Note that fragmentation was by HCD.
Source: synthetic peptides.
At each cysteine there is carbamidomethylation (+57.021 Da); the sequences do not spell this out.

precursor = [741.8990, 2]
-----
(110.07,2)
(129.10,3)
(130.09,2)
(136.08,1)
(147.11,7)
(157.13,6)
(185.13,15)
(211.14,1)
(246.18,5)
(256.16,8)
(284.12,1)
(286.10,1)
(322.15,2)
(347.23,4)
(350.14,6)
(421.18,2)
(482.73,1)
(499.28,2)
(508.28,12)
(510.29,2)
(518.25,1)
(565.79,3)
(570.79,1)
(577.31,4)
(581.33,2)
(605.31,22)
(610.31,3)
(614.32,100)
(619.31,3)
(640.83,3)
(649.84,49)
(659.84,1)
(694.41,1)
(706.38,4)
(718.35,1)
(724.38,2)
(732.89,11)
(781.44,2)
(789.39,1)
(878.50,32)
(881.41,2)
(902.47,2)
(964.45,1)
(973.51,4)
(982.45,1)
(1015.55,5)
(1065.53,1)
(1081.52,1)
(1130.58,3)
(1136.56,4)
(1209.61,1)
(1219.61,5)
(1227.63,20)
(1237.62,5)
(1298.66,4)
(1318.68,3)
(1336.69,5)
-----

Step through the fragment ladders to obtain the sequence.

The precursor ion (m/z 741.8990, charge 2+) has a neutral mass of 1481.783 Da.

y ladder (C-terminus first), start = water + proton (19.018):
y1 147.11: +128.09 = K
y2 246.18: +99.07 = V
y3 347.23: +101.05 = T
y4 510.29: +163.06 = Y
y5 581.33: +71.04 = A
y6 694.41: +113.08 = L/I
y7 781.44: +87.03 = S
y8 878.50: +97.06 = P
y9 1015.55: +137.05 = H
y10 1130.58: +115.03 = D
y11 1227.63: +97.05 = P
y12 1298.66: +71.03 = A
End of the y ladder to MH+: 184.13 = a mass that would fit A + L/I

With a proton (1.007) as the starting point, the b ladder from the N-terminus reads:
b2 185.13: +184.12 = a mass that would fit A + L/I
b3 256.16: +71.03 = A
b(n) 789.39: +533.23 = an open gap
b(n) 902.47: +113.08 = L/I
b(n) 973.51: +71.04 = A
b(n) 1136.56: +163.05 = Y
b(n) 1237.62: +101.06 = T
b(n) 1336.69: +99.07 = V
Between the last b ion and the whole peptide (MH+ - H2O): 128.09 = K

The steps fix [184.12]APDHPSLAYTVK, where a mass stands for residues that they leave open. L = Leu or Ile.

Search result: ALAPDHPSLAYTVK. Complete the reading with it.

The gap of 184.12 is AL, calculated 184.121.
Its calculated mass is 1481.788 Da, and the precursor gives 1481.783.

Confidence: 0.99
Fragment ions: 110.07 imm H; 129.10 y1-H2O; 130.09 y1-NH3; 136.08 imm Y; 147.11 y1; 157.13 a2; 185.13 b2; 246.18 y2; 256.16 b3; 284.12 int(APD); 322.15 int(HPS); 347.23 y3; 350.14 int(PDH); 421.18 int(APDH); 499.28 y9-H2O++; 508.28 y9++; 510.29 y4; 565.79 y10++; 581.33 y5; 610.31 b12-H2O++; 614.32 y11++; 619.31 b12++; 640.83 y12-H2O++; 649.84 y12++; 659.84 b13-H2O++; 694.41 y6; 706.38 y13++; 732.89 precursor-H2O++; 781.44 y7; 789.39 b8; 878.50 y8; 902.47 b9; 973.51 b10; 1015.55 y9; 1130.58 y10; 1136.56 b11; 1209.61 y11-H2O; 1219.61 b12-H2O; 1227.63 y11; 1237.62 b12; 1298.66 y12; 1318.68 b13-H2O; 1336.69 b13